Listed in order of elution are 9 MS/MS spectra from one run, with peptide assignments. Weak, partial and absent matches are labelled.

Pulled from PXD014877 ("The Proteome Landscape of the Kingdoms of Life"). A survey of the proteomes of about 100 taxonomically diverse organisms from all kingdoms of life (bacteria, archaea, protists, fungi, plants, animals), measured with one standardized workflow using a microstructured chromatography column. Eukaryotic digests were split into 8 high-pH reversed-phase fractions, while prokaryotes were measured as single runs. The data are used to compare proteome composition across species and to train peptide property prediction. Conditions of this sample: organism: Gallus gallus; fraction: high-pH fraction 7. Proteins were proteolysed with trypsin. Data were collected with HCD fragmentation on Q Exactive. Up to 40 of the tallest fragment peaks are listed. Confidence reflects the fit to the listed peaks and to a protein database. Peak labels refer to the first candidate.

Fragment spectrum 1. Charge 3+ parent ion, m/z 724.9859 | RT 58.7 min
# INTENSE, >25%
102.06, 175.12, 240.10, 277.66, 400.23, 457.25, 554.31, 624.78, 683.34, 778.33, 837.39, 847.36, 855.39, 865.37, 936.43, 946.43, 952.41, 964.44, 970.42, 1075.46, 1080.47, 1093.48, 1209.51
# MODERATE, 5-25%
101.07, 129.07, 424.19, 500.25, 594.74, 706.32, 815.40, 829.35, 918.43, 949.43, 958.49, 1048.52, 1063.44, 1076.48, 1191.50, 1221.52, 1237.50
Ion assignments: y9 = 952.41; b7-H2O = 847.36; y5 = 554.31; b7 = 865.37; y8 = 837.39; b8 = 964.44; b8-H2O = 946.43; b9 = 1093.48; y4 = 457.25; y10 = 1080.47; b6 = 778.33; imm E = 102.06; y5^2 = 277.66; b9-H2O = 1075.46; y1 = 175.12; y11 = 1209.51; y3 = 400.23; y6 = 683.34; imm Q = 101.07; y10-NH3 = 1063.44; y11-H2O = 1191.50; b7-H2O^2 = 424.19; b4 = 500.25
Shortlist:
1) VREDYDSVEQDGD(-h2o)EPGPQR (55%)
2) VREDYDSVEQD(-h2o)GDEPGPQR (30%)
From protein: RNA binding motif protein 8A (RBM8A, A0A8V1ADP2)

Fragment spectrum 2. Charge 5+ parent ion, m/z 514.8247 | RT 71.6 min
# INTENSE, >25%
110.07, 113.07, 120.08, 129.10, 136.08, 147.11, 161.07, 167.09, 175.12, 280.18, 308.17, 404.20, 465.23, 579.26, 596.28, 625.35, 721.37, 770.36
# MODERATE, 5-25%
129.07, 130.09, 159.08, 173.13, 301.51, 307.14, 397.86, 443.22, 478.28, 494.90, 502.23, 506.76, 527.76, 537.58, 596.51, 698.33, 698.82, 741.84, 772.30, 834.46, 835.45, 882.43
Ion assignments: imm H = 110.07; y10^2 = 596.28; y1 = 175.12; a2 = 161.07; imm Y = 136.08; imm F = 120.08; y14^2 = 770.36; y12^2 = 698.33; y9^2 = 527.76; y15^3 = 537.58; y13^2 = 741.84; y3 = 443.22; y10^3 = 397.86; y13^3 = 494.90
Shortlist:
1) GMGGHGYGAGDAGSGFHGGGH(cam)FVHMR (30%)

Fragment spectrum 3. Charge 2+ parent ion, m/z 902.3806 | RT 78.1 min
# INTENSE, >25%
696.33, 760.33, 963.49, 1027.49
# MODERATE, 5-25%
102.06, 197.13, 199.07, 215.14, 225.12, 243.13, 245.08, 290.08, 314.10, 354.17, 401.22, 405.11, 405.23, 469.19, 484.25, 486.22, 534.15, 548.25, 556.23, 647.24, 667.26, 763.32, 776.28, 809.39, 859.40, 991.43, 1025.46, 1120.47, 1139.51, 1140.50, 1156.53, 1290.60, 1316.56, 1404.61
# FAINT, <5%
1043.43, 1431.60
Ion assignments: y6 = 760.33; y9 = 1027.49; y9-CH4SO = 963.49; y6-CH4SO = 696.33; a2 = 215.14; y4 = 548.25; internal EDC(cam) = 405.11; b4-H2O = 469.19; b2 = 243.13; y10 = 1156.53; a1 = 102.06; y7 = 859.40; b2-H2O = 225.12; b3-H2O = 354.17; y4-CH4SO = 484.25; internal EDC(cam)E = 534.15; y3 = 401.22; b6 = 776.28; y11 = 1316.56; y10-NH3 = 1139.51; internal VP = 197.13; internal ED = 245.08; internal C(cam)E = 290.08; b10 = 1140.50; b5 = 647.24; b9 = 1043.43; y12 = 1431.60
Shortlist:
1) ELEDC(cam)EPAVPDM(ox)PER as its M+1 isotope (99%)
Intensity explained: 82%; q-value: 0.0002; From protein: Spermatosis associated serine rich 2 (SPATS2, A0A8V0ZTB3); Stretches of unproven order: E1-L2, P7-A8, P13-R15

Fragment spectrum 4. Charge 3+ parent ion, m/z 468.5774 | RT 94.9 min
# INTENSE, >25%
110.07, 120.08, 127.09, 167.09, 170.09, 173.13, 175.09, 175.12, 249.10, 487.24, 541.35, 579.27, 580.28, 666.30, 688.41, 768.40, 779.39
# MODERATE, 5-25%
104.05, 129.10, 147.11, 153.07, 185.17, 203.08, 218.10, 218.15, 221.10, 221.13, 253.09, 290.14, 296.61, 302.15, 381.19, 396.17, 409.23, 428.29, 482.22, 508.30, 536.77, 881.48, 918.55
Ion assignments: imm F = 120.08; a2 = 175.09; y7 = 768.40; imm H = 110.07; y1 = 147.11; y1-H2O = 129.10; imm M = 104.05; b2 = 203.08; y8 = 881.48; y2 = 218.15
Shortlist:
1) AMATFLGDHIQAK as its M+1 isotope (85%)
Intensity explained: 22%; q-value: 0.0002; From protein: Large ribosomal subunit protein mL46 (MRPL46, A0A8V0ZJT3); Stretches of unproven order: A1-M2, A3-F5, G7-Q11

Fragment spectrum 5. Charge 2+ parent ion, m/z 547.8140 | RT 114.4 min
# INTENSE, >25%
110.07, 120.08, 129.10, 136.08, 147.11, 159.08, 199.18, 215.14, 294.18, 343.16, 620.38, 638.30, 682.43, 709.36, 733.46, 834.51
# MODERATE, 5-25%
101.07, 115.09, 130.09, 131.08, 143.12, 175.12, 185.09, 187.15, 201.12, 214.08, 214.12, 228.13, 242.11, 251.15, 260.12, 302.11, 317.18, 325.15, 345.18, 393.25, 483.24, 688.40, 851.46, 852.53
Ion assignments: y6 = 620.38; imm F = 120.08; b2 = 159.08; y2 = 294.18; y7 = 733.46; y1 = 147.11; y8 = 834.51; internal TI = 215.14; b4-H2O = 343.16; y1-H2O = 129.10; y3 = 393.25; y1-NH3 = 130.09; b3-H2O = 242.11; a2 = 131.08; internal AGV = 228.13; internal TI-CO = 187.15; b3 = 260.12
Shortlist:
1) TGTTIAGVVFK as its M+1 isotope (90%)
Intensity explained: 55%; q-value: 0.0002; Stretches of unproven order: T1-G2, A6-V8

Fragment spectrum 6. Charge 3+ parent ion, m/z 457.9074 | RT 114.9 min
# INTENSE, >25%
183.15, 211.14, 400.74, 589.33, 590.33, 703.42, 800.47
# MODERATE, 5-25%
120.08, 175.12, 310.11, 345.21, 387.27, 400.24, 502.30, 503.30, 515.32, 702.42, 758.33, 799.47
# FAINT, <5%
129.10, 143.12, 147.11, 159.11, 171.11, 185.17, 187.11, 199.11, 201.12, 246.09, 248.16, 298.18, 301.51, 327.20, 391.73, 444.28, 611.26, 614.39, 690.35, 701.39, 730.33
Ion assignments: y8-H2O^2 = 400.74; y8-H2O = 800.47; y3 = 345.21; imm F = 120.08; b6 = 758.33; b2 = 310.11; y5 = 515.32; y1 = 147.11; b5 = 611.26; y6 = 614.39; a6 = 730.33; internal VPT = 298.18; y2 = 248.16; y1-H2O = 129.10; y3-H2O = 327.20; y4 = 444.28
Shortlist:
1) DH(cam)PFGFVAVPTK (55%)
2) (cam)-DHPFGFVAVPTK (15%)

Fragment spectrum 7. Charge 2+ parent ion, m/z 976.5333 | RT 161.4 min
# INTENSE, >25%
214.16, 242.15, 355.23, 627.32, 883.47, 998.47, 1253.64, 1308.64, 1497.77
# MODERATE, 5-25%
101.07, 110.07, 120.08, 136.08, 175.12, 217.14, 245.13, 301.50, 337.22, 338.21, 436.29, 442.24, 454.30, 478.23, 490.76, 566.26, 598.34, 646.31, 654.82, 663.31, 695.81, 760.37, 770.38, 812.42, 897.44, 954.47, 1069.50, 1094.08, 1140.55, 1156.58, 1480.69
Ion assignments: y14 = 1497.77; b3 = 355.23; y12 = 1253.64; b2 = 242.15; y12^2 = 627.32; a2 = 214.16; b3-H2O = 337.22; b4 = 454.30; b3-NH3 = 338.21; b4-H2O = 436.29; imm F = 120.08; a1 = 101.07; internal PF = 245.13; internal PF-CO = 217.14; y11 = 1156.58; y8-H2O = 812.42
Shortlist:
1) QILVPFPPQTAASPDELK as its M+1 isotope (90%)
Intensity explained: 58%; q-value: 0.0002; From protein: RNA polymerase III subunit E (POLR3E, A0A8V0Z9L9); Stretches of unproven order: Q1-I2, P5-F6, P8-K18

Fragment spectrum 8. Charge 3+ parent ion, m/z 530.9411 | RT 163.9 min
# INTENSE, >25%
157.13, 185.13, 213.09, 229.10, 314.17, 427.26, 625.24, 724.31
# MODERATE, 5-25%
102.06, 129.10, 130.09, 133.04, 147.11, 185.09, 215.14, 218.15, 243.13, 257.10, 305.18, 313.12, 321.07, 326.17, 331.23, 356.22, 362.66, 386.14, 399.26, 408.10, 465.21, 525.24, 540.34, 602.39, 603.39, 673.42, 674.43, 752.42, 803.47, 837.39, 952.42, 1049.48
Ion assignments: y5 = 625.24; a2 = 157.13; b4 = 427.26; b3 = 314.17; y6 = 724.31; b2 = 185.13; internal PD = 213.09; internal LE = 243.13; imm E = 102.06; internal LE-CO = 215.14; y9 = 1049.48; internal LPD = 326.17; y4 = 465.21; b5 = 540.34; y2 = 218.15; y1 = 147.11; y9^2 = 525.24; y3 = 305.18; y7 = 837.39; y8 = 952.42; y1-H2O = 129.10; b7 = 752.42; internal LEI = 356.22; internal C(cam)C(cam) = 321.07; y5^2 = 313.12; y1-NH3 = 130.09; imm C(cam) = 133.04; a4 = 399.26; internal C(cam)C(cam)S = 408.10; internal PD-CO = 185.09; y6^2 = 362.66
Shortlist:
1) ALEILPDLVC(cam)C(cam)SAK as its M+2 isotope (99%)
Intensity explained: 82%; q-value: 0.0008; From protein: T-complex protein 1 subunit theta (CCT8, Q6EE31); Stretches of unproven order: A1-L2

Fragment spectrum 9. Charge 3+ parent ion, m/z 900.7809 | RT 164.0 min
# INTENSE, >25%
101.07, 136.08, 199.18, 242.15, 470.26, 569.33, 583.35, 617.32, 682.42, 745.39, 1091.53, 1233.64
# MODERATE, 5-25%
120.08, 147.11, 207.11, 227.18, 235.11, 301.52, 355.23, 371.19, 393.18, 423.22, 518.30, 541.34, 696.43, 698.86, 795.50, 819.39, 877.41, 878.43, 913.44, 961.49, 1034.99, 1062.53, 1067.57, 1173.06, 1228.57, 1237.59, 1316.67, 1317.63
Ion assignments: imm Y = 136.08; a2 = 199.18; imm Q = 101.07; y9 = 1091.53; y20^2 = 1173.06; y11 = 1316.67; b3 = 355.23; y18^2 = 1034.99; b2 = 227.18; y14-H2O^2 = 819.39; y21-NH3^2 = 1228.57; y1 = 147.11; y16^2 = 913.44; y3 = 393.18; y7 = 877.41; internal LEQ = 371.19; b4 = 518.30
Shortlist:
1) LLQYLDQAVSHDPQTLEQNIMDK as its M+1 isotope (90%)
Intensity explained: 38%; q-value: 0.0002; Stretches of unproven order: D6-Q7, A8-D12, P13-Q14, T15-L16, E17-I20, M21-D22